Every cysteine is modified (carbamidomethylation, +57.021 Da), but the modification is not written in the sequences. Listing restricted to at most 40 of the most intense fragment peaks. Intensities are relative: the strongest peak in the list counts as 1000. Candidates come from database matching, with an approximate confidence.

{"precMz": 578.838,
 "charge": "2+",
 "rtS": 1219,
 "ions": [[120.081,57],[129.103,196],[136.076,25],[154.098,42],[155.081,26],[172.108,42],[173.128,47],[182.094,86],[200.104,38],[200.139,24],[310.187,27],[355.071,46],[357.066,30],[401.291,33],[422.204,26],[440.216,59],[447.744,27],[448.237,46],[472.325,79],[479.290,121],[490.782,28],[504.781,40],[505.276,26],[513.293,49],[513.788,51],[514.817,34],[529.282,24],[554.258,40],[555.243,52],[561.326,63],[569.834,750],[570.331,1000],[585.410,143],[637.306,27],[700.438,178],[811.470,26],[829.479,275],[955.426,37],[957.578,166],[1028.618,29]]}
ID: QAKEDLARLL
Certainty: 0.99
Alternative assignments: none close
Measured neutral mass: 1155.661 Da; Order not fixed by the main ion series: R8-L9
Fragment annotation:
y3	401.291
y4	472.325
y5	585.410
y6	700.438
y7	829.479
y8	957.578
y8++	479.290
y9	1028.618
y9++	514.817
b2	200.104
b9++	513.293
y7-H2O	811.470
b2-H2O	182.094
b3-H2O	310.187
b4-NH3	440.216
b5-H2O	554.258
b5-NH3	555.243
b8-H2O++	447.744
b8-NH3++	448.237
b9-NH3++	504.781
a2	172.108
parent-H2O++	569.834
parent-NH3++	570.331
internal AK	200.139

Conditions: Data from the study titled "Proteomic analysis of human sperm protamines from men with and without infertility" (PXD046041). The sample was taken from Homo sapiens. The study assesses protamine isoforms and post-translational modifications in human sperm to find how they differ in infertile men with reduced sperm motility or low sperm count. Sperm from fertile normozoospermic men, infertile asthenozoospermic men and infertile oligoasthenoteratozoospermic men were analysed by top-down and bottom-up LC-MS. These bottom-up runs digest gel-isolated protamine bands with trypsin, chymotrypsin or elastase. The digesting enzyme was chymotrypsin. Which instrument? Orbitrap Fusion Lumos.